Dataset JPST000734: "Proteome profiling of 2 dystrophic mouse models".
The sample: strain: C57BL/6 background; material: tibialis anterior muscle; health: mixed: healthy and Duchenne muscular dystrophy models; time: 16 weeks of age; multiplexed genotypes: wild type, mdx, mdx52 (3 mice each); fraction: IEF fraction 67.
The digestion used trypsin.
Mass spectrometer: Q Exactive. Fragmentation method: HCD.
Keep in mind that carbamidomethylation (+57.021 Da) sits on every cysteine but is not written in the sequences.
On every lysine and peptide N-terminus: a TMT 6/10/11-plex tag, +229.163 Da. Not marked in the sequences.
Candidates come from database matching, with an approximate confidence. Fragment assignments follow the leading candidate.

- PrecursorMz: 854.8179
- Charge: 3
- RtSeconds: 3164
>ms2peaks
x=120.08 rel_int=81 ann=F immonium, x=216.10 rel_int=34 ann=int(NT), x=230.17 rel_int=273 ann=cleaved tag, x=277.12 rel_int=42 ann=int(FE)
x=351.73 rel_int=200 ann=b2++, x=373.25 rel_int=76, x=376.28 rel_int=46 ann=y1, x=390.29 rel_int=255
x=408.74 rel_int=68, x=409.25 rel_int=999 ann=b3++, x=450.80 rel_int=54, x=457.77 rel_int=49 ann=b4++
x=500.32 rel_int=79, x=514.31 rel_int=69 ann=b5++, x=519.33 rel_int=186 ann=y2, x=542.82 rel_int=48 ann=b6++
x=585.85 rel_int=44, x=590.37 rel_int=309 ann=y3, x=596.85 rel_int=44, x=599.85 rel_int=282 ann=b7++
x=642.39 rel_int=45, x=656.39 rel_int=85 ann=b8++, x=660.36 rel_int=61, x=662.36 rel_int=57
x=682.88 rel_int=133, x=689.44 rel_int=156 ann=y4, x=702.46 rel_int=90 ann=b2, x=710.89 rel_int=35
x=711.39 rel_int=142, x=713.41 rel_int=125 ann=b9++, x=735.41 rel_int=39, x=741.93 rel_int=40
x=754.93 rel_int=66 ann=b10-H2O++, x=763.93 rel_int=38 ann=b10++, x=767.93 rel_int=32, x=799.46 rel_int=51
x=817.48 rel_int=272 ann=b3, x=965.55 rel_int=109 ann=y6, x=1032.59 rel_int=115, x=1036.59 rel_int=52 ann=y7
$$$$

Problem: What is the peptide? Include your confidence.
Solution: KDDPIGNLNTAFEVAE[Methyl]K
Posterior probability: 0.90

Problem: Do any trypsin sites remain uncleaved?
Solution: Yes; the enzyme missed 1, after K1.

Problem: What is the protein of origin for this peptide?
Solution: Alpha-actinin-3 (Actn3, O88990), residues 211 to 227.

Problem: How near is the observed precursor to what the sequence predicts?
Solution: We calculate m/z 854.8176, so the error is +0.4 ppm.

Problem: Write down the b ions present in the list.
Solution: b2, b3, b4, b5, b6, b7, b8, b9 and b10.